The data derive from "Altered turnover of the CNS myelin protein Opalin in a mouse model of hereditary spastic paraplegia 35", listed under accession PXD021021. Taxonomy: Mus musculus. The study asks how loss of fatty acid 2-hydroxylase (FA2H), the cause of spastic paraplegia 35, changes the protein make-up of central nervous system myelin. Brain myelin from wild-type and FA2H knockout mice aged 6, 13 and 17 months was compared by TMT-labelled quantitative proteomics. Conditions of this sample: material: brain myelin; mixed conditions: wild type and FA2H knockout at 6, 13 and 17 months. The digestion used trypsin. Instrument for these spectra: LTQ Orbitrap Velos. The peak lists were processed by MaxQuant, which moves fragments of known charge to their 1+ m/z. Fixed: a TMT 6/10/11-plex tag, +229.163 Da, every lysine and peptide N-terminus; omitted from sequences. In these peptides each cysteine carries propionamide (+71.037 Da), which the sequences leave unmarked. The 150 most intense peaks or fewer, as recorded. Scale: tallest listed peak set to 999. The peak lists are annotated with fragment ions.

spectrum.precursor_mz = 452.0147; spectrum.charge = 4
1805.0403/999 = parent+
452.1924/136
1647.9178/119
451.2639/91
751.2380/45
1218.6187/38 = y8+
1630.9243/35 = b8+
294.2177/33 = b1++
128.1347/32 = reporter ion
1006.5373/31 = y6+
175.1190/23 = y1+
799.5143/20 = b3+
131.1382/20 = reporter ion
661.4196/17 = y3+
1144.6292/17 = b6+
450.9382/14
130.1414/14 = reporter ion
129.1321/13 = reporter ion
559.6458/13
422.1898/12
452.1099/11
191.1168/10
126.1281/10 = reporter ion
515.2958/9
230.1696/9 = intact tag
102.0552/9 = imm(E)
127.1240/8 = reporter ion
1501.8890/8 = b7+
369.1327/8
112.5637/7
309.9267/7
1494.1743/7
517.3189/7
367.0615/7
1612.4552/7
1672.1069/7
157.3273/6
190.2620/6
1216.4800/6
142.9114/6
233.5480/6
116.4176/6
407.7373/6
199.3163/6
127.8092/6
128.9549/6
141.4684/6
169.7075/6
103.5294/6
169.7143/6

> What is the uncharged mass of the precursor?
1804.030 Da, which is the difference m/z − 1.00728 multiplied by 4.

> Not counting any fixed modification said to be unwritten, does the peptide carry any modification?
No, none to report.

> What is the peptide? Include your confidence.
KPDTEDKER - 99%

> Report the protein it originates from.
Calcium uptake protein 1, mitochondrial (Micu1, Q8VCX5), residues 67 to 75.

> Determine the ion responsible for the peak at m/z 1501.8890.
Assignment for m/z 1501.8890: b7+, i.e. the first 7 residues (KPDTEDK), charge 1+.